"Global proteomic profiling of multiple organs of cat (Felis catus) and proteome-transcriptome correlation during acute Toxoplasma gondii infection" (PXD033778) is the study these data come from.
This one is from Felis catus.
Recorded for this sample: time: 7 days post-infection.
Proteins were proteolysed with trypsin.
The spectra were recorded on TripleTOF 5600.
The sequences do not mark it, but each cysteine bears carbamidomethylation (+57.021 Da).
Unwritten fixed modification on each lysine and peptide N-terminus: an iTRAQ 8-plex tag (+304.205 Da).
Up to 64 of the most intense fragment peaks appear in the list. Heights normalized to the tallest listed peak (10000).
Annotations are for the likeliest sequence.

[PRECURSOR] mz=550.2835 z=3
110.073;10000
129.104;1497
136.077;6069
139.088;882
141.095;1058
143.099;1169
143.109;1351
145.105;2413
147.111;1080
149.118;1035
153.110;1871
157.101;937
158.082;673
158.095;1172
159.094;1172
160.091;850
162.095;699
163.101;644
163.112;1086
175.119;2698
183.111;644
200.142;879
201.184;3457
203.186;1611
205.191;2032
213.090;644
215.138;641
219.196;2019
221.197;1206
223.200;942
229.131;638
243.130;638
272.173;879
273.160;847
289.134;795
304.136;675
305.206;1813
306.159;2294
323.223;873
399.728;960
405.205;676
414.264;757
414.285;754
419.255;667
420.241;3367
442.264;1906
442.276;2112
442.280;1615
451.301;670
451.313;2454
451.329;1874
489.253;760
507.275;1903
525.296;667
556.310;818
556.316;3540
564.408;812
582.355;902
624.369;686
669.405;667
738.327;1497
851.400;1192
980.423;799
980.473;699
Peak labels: 175.119 (y1+ +R), 306.159 (y2+ +M), 738.327 (y6+), 851.400 (y7+ +L), 980.473 (y8+ +E), 442.276 (b1+ +H), 556.316 (b2+ +N), 669.405 (b3+ +L), 399.728 (b4++ +E), 158.095 (y1-NH3+), 289.134 (y2-NH3+), 304.136 (internal TMA), 110.073 (Imm-H)
Proposed peptide: HNLELTMAEMR, probability 0.99
Theoretical neutral mass: 1647.8380 Da
Mass error: -5.6 ppm
Bonds covered: 7 of 10
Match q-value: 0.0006
Protein match: Zinc finger MYND-type containing 8 (ZMYND8, A0ABI7Y4S9)
Taxon: Felis catus
Residues whose order the peaks leave open: T6-E9